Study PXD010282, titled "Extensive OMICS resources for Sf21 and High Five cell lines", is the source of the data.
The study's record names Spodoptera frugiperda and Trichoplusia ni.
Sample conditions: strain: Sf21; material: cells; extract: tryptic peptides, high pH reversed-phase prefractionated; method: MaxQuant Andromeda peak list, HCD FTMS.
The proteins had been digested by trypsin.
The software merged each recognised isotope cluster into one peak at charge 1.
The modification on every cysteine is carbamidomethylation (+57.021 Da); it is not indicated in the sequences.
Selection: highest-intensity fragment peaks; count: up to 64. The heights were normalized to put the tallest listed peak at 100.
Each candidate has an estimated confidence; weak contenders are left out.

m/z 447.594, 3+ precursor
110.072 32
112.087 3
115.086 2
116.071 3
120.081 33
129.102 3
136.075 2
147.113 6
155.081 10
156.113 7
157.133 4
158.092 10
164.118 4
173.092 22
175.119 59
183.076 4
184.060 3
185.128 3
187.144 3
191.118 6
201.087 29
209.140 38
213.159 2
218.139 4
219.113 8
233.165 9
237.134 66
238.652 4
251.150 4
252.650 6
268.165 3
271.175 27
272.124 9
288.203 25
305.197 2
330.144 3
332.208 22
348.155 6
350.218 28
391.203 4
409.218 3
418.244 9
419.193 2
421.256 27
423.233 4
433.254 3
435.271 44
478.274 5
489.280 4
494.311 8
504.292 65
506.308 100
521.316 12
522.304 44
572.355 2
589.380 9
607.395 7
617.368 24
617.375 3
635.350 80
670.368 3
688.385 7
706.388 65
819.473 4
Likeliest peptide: HVIATLAEAFLR
Confidence in the match: almost certain
Theoretical neutral mass: 1339.7612 Da; Intensity explained: 86%; Cleavages seen: 10 of 11; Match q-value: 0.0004; Observed mass: 1339.760 Da
Fragment ions:
110.072 32 Imm-H
112.087 3 Imm-R-NH3
115.086 2 n/a
116.071 3 n/a
120.081 33 Imm-F
129.102 3 n/a
136.075 2 n/a
147.113 6 n/a
155.081 10 int AT-H2O
156.113 7 n/a
157.133 4 int IA-CO
158.092 10 y1-NH3
164.118 4 n/a
173.092 22 int AT
175.119 59 y1
183.076 4 int AE-H2O
184.060 3 n/a
185.128 3 int IA
187.144 3 n/a
191.118 6 int AF-CO
201.087 29 int AE
209.140 38 a2
213.159 2 int VI
218.139 4 y3(2+)
219.113 8 int AF
233.165 9 n/a
237.134 66 b2
238.652 4 n/a
251.150 4 n/a
252.650 6 b5-H2O(2+)
268.165 3 n/a
271.175 27 y2-NH3
272.124 9 int AEA
288.203 25 y2
305.197 2 n/a
330.144 3 int EAF-H2O
332.208 22 b3-H2O
348.155 6 int EAF
350.218 28 b3
391.203 4 n/a
409.218 3 n/a
418.244 9 n/a
419.193 2 int AEAF
421.256 27 b4
423.233 4 n/a
433.254 3 n/a
435.271 44 y3
478.274 5 n/a
489.280 4 y4-NH3
494.311 8 a5
504.292 65 b5-H2O
506.308 100 y4
521.316 12 n/a
522.304 44 b5
572.355 2 n/a
589.380 9 n/a
607.395 7 n/a
617.368 24 n/a
617.375 3 b6-H2O
635.350 80 y5
670.368 3 n/a
688.385 7 n/a
706.388 65 y6
819.473 4 y7